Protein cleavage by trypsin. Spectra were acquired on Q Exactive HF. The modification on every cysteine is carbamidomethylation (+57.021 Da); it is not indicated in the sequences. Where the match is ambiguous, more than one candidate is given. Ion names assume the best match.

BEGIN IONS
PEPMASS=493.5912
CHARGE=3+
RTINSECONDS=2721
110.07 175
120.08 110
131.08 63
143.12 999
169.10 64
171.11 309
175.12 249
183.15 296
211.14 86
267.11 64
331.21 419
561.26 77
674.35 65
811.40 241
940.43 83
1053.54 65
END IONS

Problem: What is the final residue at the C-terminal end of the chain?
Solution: R (arginine).

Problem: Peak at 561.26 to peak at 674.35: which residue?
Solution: The two peaks differ by 113.09; this matches leucine or isoleucine (L/I), residue mass 113.08.

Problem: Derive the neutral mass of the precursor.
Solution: 1477.752 Da, from (m/z − 1.00728) × 3.

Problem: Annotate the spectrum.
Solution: 175.12 = y1, 331.21 = y3, 561.26 = y5, 674.35 = y6, 811.40 = y7, 1053.54 = y9, 171.11 = b2, 143.12 = a2, 169.10 = internal-AP, 183.15 = internal-PI-CO, 211.14 = internal-PI, 267.11 = internal-EH, 110.07 = imm. H

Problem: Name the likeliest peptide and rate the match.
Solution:
1. AVSAPIEHIDDGVR	99%

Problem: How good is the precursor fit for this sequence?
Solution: Compared with the calculated m/z (493.5914), the error amounts to -0.5 ppm.

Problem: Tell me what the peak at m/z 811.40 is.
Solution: m/z 811.40, ion y7, the last 7 residues (HIDDGVR), charge 1+.